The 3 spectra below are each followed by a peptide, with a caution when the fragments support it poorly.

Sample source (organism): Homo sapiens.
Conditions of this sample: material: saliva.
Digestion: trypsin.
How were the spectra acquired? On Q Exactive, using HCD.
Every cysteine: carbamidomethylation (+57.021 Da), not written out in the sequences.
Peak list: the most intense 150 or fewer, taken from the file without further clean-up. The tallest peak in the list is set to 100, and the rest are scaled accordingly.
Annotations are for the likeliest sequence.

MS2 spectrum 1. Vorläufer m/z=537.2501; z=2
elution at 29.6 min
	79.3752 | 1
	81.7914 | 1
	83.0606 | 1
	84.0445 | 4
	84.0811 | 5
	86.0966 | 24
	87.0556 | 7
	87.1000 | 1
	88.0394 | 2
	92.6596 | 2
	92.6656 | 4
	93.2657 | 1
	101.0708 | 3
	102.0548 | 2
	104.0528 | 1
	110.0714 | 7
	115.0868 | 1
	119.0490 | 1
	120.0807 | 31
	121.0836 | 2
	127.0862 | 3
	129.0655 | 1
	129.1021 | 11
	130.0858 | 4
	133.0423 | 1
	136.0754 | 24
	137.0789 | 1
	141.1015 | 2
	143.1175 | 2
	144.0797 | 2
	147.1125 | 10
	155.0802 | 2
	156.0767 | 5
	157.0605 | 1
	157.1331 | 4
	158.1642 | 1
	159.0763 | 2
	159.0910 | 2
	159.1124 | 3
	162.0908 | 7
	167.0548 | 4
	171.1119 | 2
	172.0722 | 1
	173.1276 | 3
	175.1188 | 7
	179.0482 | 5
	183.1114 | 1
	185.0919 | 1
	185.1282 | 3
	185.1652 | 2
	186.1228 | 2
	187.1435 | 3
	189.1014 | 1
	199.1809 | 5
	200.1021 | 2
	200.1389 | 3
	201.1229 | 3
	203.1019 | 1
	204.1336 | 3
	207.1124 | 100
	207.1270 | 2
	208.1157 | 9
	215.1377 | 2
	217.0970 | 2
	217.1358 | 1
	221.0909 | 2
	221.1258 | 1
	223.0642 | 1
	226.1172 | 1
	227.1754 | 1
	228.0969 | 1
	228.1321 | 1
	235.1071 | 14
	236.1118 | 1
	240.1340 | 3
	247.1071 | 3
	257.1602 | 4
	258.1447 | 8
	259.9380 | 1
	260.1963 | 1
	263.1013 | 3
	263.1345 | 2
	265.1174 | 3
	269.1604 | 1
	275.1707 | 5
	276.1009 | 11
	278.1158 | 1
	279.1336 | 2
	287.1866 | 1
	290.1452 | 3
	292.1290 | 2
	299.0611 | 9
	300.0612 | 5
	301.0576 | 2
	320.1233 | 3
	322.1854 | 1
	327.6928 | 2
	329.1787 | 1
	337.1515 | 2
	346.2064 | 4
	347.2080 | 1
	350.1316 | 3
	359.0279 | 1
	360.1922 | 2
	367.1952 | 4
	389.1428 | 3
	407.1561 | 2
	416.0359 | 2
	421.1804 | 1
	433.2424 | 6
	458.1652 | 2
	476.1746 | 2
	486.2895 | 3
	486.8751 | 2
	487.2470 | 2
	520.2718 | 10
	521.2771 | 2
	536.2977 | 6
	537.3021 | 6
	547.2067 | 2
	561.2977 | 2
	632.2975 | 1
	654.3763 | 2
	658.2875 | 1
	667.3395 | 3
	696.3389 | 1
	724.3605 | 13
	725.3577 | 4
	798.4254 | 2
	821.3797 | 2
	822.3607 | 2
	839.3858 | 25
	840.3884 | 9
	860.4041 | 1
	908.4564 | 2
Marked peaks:
147.1125: y(1) +K
275.1707: y(2) +Q
346.2064: y(3) +A
433.2424: y(4) +S
520.2718: y(5) +S
667.3395: y(6) +F
724.3605: y(7) +G
839.3858: y(8) +D
235.1071: b(2) +SF
350.1316: b(3) +D
407.1561: b(4) +G
129.1021: y(1)-H2O
130.0858: y(1)-NH3
257.1602: y(2)-H2O
258.1447: y(2)-NH3
329.1787: y(3)-NH3
821.3797: y(8)-H2O
822.3607: y(8)-NH3
217.0970: b(2)-H2O
389.1428: b(4)-H2O
207.1124: a(2)
159.0763: int. SA
200.1021: int. AQ
263.1013: int. FD
292.1290: int. GFS
320.1233: int. FDG
84.0445: Imm-Q-NH3
84.0811: Imm-K-NH3
88.0394: Imm-D
101.0708: Imm-Q
120.0807: Imm-F
121.0836: Imm-F iso1
208.1157: a(2) iso1
236.1118: b(2) iso1
347.2080: y(3) iso1
521.2771: y(5) iso1
725.3577: y(7) iso1
840.3884: y(8) iso1
Call: SFDGFSSAQK (almost certain)
Error: +2.9 ppm
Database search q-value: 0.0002
Taxon: Homo sapiens
Precursor neutral mass: 1072.486 Da
Order not shown by the fragments: S1-F2

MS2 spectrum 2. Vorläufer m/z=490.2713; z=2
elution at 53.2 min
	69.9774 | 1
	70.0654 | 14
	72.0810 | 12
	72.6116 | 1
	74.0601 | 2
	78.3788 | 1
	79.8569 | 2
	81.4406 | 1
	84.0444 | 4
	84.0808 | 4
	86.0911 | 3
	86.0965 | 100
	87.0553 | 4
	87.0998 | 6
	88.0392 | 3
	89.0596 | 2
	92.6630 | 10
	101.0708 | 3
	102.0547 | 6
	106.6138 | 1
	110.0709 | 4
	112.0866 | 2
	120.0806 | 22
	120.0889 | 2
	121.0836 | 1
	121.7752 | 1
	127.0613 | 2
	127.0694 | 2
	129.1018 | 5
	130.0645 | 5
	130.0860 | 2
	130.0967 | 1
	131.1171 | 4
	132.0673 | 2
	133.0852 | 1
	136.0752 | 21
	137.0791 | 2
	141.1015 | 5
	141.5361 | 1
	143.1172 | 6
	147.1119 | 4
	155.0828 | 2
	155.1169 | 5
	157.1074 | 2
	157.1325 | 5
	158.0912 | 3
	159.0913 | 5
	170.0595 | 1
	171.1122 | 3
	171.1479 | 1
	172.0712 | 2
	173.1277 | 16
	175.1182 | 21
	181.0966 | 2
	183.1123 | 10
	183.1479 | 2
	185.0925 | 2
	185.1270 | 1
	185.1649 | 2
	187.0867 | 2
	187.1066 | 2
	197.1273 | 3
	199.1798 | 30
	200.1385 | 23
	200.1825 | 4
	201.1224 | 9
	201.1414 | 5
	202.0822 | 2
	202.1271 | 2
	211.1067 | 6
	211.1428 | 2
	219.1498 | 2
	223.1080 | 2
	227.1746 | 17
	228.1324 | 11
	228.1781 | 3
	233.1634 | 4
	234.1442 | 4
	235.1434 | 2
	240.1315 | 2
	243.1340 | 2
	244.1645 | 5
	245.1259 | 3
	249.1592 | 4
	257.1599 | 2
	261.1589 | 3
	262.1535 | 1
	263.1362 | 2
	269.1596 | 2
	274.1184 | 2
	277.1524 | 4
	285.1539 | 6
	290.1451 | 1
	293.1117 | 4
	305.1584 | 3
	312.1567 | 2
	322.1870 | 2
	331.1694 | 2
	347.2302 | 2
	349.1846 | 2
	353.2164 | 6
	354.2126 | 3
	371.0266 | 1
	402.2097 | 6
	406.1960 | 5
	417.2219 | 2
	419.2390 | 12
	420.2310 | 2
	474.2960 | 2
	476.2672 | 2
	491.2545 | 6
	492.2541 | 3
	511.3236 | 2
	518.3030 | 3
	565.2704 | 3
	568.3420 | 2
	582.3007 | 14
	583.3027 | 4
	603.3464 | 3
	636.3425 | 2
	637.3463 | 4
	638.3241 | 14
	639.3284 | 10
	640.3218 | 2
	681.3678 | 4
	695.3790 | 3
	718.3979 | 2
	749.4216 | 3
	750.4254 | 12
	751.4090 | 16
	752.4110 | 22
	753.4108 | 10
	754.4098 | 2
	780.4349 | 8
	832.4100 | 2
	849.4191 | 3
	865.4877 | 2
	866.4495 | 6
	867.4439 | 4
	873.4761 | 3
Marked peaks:
175.1182: y(1) +R
322.1870: y(2) +F
419.2390: y(3) +P
582.3007: y(4) +Y
695.3790: y(5) +L
752.4110: y(6) +G
866.4495: y(7) +N
228.1324: b(2) +LN
285.1539: b(3) +G
157.1074: y(1)-H2O
158.0912: y(1)-NH3
305.1584: y(2)-NH3
402.2097: y(3)-NH3
565.2704: y(4)-NH3
849.4191: y(7)-NH3
211.1067: b(2)-NH3
200.1385: a(2)
257.1599: a(3)
143.1172: int. GL-CO
171.1122: int. GL
172.0712: int. NG
245.1259: int. PF
249.1592: int. LY-CO
277.1524: int. LY
70.0654: Imm-P
86.0965: Imm-L/I
87.0553: Imm-N
112.0866: Imm-R-NH3
120.0806: Imm-F
136.0752: Imm-Y
87.0998: Imm-L/I iso1
121.0836: Imm-F iso1
137.0791: Imm-Y iso1
201.1414: a(2) iso1
583.3027: y(4) iso1
753.4108: y(6) iso1
754.4098: y(6) iso2
Call: LNGLYPFR (almost certain)
Error: -0.7 ppm
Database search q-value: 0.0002
Taxon: Homo sapiens
Precursor neutral mass: 978.528 Da
Order not shown by the fragments: none

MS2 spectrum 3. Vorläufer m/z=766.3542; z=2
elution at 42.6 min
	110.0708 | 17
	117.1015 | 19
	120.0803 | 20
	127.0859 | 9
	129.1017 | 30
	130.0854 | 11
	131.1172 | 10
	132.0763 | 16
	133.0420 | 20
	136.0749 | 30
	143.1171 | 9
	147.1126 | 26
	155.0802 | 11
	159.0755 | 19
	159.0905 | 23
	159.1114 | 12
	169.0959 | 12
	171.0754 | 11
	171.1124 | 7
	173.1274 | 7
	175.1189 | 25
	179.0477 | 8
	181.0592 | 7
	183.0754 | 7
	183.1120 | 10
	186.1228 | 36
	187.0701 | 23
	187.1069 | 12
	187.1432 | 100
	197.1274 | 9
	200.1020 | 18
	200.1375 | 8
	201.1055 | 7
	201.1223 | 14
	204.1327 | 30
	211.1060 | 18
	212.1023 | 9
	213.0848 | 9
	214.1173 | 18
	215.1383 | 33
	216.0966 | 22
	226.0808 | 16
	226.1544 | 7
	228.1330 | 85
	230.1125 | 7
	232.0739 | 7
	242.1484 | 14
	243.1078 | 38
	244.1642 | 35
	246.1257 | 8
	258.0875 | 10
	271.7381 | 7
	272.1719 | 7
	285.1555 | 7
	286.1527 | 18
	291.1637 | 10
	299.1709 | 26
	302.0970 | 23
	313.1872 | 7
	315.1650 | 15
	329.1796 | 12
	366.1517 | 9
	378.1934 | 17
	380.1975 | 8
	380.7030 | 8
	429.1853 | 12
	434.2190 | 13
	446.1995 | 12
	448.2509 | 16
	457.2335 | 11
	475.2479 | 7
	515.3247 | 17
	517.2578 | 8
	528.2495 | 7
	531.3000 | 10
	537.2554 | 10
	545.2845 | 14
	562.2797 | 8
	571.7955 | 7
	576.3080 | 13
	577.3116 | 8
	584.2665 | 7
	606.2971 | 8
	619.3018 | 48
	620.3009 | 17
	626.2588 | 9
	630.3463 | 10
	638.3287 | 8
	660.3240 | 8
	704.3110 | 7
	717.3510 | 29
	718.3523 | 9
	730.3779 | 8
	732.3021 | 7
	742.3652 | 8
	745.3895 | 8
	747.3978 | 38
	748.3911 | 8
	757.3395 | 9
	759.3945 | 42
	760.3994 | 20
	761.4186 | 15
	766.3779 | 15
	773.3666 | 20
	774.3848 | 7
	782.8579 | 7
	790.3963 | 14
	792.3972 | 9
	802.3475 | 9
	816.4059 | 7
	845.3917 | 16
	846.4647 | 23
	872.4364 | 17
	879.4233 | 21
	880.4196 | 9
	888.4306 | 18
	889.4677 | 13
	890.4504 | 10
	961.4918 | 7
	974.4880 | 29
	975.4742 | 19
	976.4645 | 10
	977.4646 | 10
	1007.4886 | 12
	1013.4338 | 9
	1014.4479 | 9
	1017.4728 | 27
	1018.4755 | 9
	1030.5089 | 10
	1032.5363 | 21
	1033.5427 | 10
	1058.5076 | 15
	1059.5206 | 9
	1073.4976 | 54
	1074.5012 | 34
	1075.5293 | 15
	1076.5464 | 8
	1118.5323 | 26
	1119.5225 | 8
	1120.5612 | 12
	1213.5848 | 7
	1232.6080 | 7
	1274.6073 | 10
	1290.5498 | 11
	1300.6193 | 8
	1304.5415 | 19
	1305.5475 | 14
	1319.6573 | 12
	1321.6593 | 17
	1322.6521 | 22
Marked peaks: none
Call: none found
Precursor neutral mass: 1530.694 Da